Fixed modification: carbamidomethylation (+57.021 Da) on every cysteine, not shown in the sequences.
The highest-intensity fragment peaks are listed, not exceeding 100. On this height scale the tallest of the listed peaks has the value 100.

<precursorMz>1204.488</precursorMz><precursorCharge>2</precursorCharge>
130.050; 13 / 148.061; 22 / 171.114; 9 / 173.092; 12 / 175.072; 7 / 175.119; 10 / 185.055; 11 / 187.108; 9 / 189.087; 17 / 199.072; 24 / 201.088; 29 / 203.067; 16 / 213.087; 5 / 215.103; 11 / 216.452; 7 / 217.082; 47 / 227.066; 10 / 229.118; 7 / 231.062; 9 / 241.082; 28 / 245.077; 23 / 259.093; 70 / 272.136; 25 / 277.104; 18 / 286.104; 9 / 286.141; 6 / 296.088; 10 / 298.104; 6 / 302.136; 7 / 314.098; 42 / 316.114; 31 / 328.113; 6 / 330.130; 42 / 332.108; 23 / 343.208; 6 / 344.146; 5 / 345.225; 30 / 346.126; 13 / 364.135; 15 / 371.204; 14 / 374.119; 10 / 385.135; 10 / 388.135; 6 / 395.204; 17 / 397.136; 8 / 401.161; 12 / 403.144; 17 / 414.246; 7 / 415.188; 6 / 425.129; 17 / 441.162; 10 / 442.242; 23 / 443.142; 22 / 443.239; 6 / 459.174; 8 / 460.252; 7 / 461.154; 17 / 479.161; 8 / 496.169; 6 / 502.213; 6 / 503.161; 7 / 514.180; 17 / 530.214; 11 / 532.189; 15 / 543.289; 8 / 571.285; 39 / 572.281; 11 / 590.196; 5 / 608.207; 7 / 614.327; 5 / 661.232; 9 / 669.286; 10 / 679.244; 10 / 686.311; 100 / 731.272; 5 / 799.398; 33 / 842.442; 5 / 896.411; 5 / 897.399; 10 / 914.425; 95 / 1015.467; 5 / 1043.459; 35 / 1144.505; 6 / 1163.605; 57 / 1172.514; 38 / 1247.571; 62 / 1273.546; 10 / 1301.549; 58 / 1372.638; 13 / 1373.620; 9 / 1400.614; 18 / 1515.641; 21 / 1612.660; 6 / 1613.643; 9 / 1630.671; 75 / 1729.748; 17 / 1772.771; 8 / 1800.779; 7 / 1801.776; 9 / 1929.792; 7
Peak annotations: {"148.061": "y1", "277.104": "y2", "364.135": "y3", "479.161": "y4", "608.207": "y5", "679.244": "y6", "272.136": "b2", "371.204": "b3", "442.242": "b4", "571.285": "b5", "686.311": "b6", "799.398": "b7", "914.425": "b8", "1043.459": "b9", "1172.514": "b10", "1301.549": "b11", "1400.614": "b12", "1515.641": "b13", "1630.671": "b14", "1729.748": "b15", "1800.779": "b16", "130.050": "y1-H2O", "259.093": "y2-H2O", "346.126": "y3-H2O", "461.154": "y4-H2O", "590.196": "y5-H2O", "661.232": "y6-H2O", "669.286": "b6-NH3", "896.411": "b8-H2O", "897.399": "b8-NH3", "1612.660": "b14-H2O", "1613.643": "b14-NH3", "343.208": "a3", "414.246": "a4", "543.289": "a5", "1015.467": "a9", "171.114": "internal-VA", "173.092": "internal-AE-CO", "175.072": "internal-DS-CO", "185.055": "internal-DS-H2O", "187.108": "internal-DV-CO", "189.087": "internal-SE-CO", "199.072": "internal-SE-H2O", "201.088": "internal-AE", "203.067": "internal-DS", "215.103": "internal-DV", "217.082": "internal-SE", "227.066": "internal-ED-H2O", "229.118": "internal-DL", "231.062": "internal-DD", "245.077": "internal-ED", "286.141": "internal-DVA", "298.104": "internal-AED-H2O", "314.098": "internal-EDS-H2O", "316.114": "internal-AED", "330.130": "internal-VDD", "332.108": "internal-EDS", "344.146": "internal-DLD", "374.119": "internal-DEE", "388.135": "internal-EEE", "403.144": "internal-AEDS", "459.174": "internal-EVDD", "503.161": "internal-DEEE", "1801.776": "b16 iso1"}
First choice: RDVAEDLDEEEVDDVAEDSEE [high, 99%]
Chemical formula: C95H146N24O49; Theoretical neutral mass: 2406.9670 Da; Explained intensity: 73%; Backbone bonds with an ion: 19 of 20; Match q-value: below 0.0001; Protein match: Small ribosomal subunit protein bS6 (rpsF, B4F275)

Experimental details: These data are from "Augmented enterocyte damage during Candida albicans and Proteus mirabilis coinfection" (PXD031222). The study covers Candida albicans and Proteus mirabilis HI4320. Sample conditions: strain: HI4320; medium: KBM cell culture medium; treatment: none (unconditioned medium); time: 5 h. Cleaved with trypsin. Mass spectrometer used: Q Exactive HF.